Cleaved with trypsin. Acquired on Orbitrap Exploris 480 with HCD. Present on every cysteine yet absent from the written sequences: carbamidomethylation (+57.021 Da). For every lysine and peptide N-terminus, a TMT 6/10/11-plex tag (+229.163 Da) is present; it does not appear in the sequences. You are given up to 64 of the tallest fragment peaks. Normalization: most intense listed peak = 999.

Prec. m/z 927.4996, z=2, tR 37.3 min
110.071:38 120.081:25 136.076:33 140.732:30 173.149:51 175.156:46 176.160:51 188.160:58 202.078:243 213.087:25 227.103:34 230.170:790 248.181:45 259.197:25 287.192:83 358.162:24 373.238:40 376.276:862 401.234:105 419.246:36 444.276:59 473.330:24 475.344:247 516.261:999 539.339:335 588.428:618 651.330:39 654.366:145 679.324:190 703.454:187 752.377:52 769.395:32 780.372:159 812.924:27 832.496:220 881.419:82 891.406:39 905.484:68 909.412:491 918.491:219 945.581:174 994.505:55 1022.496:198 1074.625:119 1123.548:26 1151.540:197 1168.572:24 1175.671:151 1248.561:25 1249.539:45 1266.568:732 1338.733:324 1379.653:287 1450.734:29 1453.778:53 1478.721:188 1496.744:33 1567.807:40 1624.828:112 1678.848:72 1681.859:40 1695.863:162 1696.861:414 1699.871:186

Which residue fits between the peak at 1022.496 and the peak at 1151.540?
That is a gap of 129.044, so it matches glutamate (E) (residue mass 129.043).

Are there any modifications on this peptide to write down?
No, there is none to report.

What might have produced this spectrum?
* GNDYTEIEDLVK (confident)

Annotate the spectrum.
376.28 [y1] | 475.34 [y2] | 588.43 [y3] | 703.45 [y4] | 832.50 [y5] | 945.58 [y6] | 1074.63 [y7] | 1175.67 [y8] | 1338.73 [y9] | 1567.81 [y11] | 287.19 [b1] | 401.23 [b2] | 516.26 [b3] | 679.32 [b4] | 780.37 [b5] | 909.41 [b6] | 1022.50 [b7] | 1151.54 [b8] | 1266.57 [b9] | 1379.65 [b10] | 1478.72 [b11] | 891.41 [b6-H2O] | 1248.56 [b9-H2O] | 1249.54 [b9-NH3] | 259.20 [a1] | 373.24 [a2] | 651.33 [a4] | 752.38 [a5] | 881.42 [a6] | 994.51 [a7] | 1123.55 [a8] | 1450.73 [a11] | 918.49 [precursor-H2O++] | 358.16 [int. IED] | 136.08 [imm(Y)] | 230.17 [cleaved tag]

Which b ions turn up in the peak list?
b1, b2, b3, b4, b5, b6, b7, b8, b9, b10 and b11.

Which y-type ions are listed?
y1, y2, y3, y4, y5, y6, y7, y8, y9 and y11.

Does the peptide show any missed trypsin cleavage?
Missed cleavages: none.

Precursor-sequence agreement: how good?
Theoretical m/z 927.4985; mass error +1.2 ppm.